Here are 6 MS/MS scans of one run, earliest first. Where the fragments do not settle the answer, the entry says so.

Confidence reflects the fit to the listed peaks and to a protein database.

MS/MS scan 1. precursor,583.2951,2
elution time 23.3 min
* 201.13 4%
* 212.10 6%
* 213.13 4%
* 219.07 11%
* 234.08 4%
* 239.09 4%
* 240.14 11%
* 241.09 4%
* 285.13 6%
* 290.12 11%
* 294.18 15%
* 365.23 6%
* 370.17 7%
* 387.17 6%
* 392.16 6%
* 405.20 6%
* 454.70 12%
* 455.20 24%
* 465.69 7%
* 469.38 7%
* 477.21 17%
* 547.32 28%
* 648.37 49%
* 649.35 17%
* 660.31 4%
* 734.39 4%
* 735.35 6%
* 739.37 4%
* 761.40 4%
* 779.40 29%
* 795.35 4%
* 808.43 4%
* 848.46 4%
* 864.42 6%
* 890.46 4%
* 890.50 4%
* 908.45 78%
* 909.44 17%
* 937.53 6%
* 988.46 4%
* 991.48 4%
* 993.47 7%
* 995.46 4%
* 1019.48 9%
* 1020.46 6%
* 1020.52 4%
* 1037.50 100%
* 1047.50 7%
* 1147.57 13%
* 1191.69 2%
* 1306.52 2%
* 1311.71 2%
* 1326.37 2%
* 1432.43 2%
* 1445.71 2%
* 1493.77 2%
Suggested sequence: KEEMTGTLTR
How sure: 0.95
Share of listed intensity explained: 51%
What each peak is:
- y5, 547.32
- y6, 648.37
- y7, 779.40
- y8, 908.45
- y9, 1037.50
- b9, 991.48
- y7-H2O, 761.40
- y9-H2O, 1019.48
- y9-NH3, 1020.46
- b3-NH3, 370.17

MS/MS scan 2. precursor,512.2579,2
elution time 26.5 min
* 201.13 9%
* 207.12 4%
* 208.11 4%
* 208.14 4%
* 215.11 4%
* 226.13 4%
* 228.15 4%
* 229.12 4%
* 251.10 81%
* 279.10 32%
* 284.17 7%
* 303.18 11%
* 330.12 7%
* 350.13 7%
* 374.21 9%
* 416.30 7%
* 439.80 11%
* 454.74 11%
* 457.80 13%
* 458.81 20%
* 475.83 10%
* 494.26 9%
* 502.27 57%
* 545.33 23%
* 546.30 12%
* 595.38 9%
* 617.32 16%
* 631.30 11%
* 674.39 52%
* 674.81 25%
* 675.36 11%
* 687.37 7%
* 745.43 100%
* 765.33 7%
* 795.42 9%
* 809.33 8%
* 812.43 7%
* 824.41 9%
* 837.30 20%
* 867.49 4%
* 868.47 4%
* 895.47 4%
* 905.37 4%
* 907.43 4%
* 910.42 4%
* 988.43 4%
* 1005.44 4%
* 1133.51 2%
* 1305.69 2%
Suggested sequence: DYAEEIRK
How sure: 0.60
What each peak is:
- y3, 416.30
- y5, 674.39
- y6, 745.43
- y7++, 454.74
- b2, 279.10
- b3, 350.13
- a2, 251.10

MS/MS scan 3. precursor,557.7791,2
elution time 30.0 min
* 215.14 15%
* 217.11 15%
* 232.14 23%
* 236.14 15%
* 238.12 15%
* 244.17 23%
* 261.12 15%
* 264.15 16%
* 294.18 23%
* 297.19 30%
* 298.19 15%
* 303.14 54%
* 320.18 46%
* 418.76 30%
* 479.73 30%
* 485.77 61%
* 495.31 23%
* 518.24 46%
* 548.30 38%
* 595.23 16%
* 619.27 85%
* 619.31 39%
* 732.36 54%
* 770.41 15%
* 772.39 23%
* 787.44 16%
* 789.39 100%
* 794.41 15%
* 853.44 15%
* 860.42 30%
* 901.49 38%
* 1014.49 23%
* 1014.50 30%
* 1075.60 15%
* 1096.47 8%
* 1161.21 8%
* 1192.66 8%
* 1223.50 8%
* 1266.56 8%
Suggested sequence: none found

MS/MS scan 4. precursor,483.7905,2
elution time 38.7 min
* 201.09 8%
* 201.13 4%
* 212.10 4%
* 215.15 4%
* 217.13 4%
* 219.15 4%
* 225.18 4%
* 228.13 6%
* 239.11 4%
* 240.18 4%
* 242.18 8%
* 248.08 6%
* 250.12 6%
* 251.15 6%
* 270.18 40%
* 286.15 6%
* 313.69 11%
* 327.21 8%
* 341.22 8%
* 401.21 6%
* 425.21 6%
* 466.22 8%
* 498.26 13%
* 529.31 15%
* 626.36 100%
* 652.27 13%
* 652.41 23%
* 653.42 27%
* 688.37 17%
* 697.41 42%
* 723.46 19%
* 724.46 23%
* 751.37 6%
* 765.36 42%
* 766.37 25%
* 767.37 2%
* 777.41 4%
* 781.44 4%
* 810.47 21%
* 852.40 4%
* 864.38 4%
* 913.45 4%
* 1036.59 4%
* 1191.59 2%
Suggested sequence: not identified

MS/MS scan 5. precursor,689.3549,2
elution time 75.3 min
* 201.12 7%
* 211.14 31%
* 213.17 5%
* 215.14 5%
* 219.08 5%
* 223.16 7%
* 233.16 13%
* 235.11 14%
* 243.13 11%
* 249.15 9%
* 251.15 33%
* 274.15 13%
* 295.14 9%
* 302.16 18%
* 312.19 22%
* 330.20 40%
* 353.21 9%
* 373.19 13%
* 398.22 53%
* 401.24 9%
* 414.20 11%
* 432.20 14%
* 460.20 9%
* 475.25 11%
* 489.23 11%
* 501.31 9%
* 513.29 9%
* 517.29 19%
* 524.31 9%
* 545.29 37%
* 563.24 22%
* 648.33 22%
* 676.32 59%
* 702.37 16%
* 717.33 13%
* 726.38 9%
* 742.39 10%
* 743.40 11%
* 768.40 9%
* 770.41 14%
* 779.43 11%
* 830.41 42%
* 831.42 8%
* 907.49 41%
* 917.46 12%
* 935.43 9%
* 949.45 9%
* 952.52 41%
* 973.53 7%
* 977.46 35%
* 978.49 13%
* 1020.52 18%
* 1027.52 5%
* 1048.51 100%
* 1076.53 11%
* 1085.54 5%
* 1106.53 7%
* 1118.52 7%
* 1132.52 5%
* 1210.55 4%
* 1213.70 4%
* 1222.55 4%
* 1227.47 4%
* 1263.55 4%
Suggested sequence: no confident match

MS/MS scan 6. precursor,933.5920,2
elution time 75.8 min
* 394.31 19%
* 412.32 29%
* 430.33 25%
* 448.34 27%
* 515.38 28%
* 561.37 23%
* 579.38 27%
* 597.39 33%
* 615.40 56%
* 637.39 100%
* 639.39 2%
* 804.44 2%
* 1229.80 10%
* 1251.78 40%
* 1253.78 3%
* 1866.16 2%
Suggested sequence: unidentified

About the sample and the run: Derived from Oncorhynchus mykiss. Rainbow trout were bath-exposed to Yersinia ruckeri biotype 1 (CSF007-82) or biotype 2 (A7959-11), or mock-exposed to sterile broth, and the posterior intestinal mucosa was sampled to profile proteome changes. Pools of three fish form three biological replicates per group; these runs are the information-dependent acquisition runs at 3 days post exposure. Sample details: material: posterior intestinal mucosa; treatment: mock exposure (sterile tryptic soya broth); time: 3 days post exposure; extract: FASP tryptic digest. The digesting enzyme was trypsin. Recorded on TripleTOF 5600.